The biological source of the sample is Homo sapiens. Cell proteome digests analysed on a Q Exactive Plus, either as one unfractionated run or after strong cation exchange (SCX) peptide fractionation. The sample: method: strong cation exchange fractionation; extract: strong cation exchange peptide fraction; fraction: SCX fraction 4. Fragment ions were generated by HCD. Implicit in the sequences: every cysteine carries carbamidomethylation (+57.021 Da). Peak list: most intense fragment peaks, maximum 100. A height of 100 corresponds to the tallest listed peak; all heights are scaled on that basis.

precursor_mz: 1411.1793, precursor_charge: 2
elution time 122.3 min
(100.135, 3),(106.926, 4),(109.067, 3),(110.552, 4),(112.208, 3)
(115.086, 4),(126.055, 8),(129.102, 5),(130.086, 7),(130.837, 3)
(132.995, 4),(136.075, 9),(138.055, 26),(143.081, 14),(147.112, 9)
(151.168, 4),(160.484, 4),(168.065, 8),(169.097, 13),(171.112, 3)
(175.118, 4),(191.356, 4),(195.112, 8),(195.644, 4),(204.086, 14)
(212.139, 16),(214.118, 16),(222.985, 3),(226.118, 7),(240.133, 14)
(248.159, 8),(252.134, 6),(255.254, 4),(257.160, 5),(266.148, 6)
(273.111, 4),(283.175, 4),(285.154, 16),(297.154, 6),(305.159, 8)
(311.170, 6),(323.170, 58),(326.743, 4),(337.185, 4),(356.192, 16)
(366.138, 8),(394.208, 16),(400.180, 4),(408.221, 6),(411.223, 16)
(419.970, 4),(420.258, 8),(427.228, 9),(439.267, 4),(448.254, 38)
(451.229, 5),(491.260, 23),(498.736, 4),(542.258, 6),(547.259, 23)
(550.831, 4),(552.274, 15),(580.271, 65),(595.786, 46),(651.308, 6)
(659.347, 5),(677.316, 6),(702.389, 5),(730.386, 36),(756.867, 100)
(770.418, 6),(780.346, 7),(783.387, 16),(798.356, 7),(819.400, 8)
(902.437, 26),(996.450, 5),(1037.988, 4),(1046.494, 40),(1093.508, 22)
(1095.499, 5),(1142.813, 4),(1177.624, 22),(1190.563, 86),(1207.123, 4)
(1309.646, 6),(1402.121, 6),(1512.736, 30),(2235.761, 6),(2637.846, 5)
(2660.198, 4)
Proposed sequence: PGPAPAPAAPPAQGEPPQPPPTGQSDYTK - high, 90%
Monoisotopic mass: 2820.3719 Da
Precursor mass error: -9.9 ppm
Share of listed intensity explained: 58%
Source protein: Far upstream element-binding protein 2 (KHSRP, Q92945)
Protein positions: 592-620
Protein's organism: Homo sapiens
Precursor neutral mass: 2820.344 Da
Residues the ladder does not order: P1-P3, P5-A6, P7-A8, P10-E15, P16-Q18, P21-T22, G23-D26
Assignments: internal-AA-CO = 115.086, y1-H2O+ = 129.102, y1-NH3+ = 130.086, imm Y = 136.075, internal-AA = 143.081, y1+ = 147.112, internal-PA = 169.097, internal-PP = 195.112, internal-PQ = 226.118, internal-APA = 240.133, y2+ = 248.159, b3+ = 252.134, internal-PAP = 266.148, internal-PAQ = 297.154, b4-H2O+ = 305.159, internal-APAA = 311.170, b4+ = 323.170, internal-PAPA = 337.185, internal-PPAQ = 394.208, internal-PAPAA = 408.221, y3+ = 411.223, internal-PPAQG = 451.229, b6+ = 491.260, internal-PPAQGE = 580.271, b8+ = 659.347, a9+ = 702.389, b9+ = 730.386, y14++ = 756.867, y7-H2O+ = 780.346, y7+ = 798.356, y9+ = 996.450, y20-NH3++ = 1037.988, y20++ = 1046.494, y10+ = 1093.508, y11+ = 1190.563, b15+ = 1309.646, y14+ = 1512.736